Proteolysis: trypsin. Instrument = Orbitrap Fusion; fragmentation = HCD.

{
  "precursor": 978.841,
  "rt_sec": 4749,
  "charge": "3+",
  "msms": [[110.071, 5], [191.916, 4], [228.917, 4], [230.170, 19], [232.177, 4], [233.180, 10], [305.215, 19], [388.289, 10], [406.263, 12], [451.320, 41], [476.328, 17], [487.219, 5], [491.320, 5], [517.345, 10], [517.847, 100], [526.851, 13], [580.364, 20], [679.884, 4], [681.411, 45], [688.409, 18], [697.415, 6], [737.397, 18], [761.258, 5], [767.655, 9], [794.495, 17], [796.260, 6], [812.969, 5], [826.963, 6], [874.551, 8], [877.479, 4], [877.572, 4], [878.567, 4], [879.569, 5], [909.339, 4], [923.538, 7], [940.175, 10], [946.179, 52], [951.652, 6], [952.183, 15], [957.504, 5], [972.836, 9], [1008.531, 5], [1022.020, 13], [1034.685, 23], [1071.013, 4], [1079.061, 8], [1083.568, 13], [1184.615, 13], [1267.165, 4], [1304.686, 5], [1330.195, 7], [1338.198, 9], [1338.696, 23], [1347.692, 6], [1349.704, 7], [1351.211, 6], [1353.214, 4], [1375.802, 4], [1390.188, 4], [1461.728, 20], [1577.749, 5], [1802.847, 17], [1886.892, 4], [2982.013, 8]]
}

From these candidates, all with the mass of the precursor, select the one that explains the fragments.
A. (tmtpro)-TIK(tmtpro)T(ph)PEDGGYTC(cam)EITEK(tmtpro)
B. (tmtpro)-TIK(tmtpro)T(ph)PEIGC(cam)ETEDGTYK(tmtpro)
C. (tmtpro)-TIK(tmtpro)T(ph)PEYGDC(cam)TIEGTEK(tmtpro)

(tmtpro)-TIK(tmtpro)T(ph)PEDGGYTC(cam)EITEK(tmtpro), option A.

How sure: 0.99
What each peak is: 305.22 (cleaved tag) | 406.26 (b(1)) | 451.32 (y(1)) | 476.33 (b(3)++) | 517.85 (b(4)-H3PO4++) | 580.36 (y(2)) | 679.88 (b(6)++) | 681.41 (y(3)) | 688.41 (b(7)-H3PO4++) | 737.40 (b(7)++) | 794.50 (y(4)) | 826.96 (b(10)-H3PO4++) | 877.48 (b(11)-H3PO4++) | 923.54 (y(5)) | 946.18 (p-H3PO4+++) | 951.65 (b(3)) | 957.50 (b(12)-H3PO4++) | 972.84 (p-H2O+++) | 1022.02 (b(13)-H3PO4++) | 1034.69 (b(4)-H3PO4) | 1071.01 (b(13)++) | 1083.57 (y(6)) | 1184.62 (y(7)) | 1347.69 (y(8)) | 1375.80 (b(7)-H3PO4) | 1461.73 (y(10)) | 1802.85 (y(13))